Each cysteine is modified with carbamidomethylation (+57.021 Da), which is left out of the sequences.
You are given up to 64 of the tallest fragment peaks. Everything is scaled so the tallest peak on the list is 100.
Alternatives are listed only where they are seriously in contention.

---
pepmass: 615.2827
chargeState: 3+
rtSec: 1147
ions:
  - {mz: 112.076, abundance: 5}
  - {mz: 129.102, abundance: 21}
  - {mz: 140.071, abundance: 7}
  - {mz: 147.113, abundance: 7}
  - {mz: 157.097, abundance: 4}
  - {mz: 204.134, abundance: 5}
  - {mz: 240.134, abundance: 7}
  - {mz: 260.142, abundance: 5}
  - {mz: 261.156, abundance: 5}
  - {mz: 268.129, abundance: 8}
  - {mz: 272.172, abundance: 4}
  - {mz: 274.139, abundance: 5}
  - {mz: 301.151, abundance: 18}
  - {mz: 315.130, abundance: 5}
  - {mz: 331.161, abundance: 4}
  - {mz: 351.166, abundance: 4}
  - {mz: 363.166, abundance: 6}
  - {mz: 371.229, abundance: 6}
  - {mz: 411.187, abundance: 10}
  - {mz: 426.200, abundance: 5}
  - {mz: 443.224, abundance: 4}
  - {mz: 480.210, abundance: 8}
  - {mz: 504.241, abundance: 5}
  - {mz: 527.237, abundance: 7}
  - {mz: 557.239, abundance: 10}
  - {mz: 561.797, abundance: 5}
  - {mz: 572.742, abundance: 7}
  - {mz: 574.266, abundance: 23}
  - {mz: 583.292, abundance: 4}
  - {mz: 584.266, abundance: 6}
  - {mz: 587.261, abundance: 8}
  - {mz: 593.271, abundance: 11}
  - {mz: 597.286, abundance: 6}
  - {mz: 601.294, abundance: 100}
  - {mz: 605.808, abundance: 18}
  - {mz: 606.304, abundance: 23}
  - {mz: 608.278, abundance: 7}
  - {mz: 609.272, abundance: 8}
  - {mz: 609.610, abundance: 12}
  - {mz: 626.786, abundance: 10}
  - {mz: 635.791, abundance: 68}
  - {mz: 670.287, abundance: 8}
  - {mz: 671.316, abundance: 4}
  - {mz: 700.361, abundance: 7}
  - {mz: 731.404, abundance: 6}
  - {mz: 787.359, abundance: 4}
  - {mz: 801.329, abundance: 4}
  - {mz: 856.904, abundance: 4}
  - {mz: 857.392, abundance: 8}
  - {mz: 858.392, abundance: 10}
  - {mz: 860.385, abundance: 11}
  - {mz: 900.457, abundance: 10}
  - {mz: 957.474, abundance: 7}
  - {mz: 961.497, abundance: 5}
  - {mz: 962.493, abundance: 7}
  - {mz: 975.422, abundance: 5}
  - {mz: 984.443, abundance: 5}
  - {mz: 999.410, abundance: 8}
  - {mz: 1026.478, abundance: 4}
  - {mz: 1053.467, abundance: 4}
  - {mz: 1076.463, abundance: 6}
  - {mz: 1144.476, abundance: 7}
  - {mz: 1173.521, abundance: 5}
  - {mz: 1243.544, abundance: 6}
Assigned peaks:
147.113,y1 +K
261.156,y2 +N
504.241,y4 +NE
601.294,y5 +P
301.151,y5²⁺
700.361,y6 +V
860.385,y7 +C
975.422,y8 +D
1076.463,y9 +T
1173.521,y10 +P
587.261,y10²⁺
635.791,y11²⁺ +P
856.904,y15²⁺
260.142,b2 +MK
574.266,b5 +EGQ
671.316,b6 +P
984.443,b9 +PTD
1144.476,b10 +C
572.742,b10²⁺
1243.544,b11 +V
129.102,y1-H2O
584.266,y5-NH3
626.786,y11-H2O²⁺
557.239,b5-NH3
609.610,prec-NH3³⁺
315.130,int(EGQ)
411.187,int(PPTD)
443.224,int(KEGQ)
670.287,int(PPTDCV)
Potential peptides: {"MKEGQPPTDCVPNENK": "99%"}
Monoisotopic mass: 1842.8240 Da
Residues the ladder does not order: E3-Q5, N13-E14

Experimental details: Sample details: run type: standard. The experiment used HCD for fragmentation. The peptides are synthetic standards.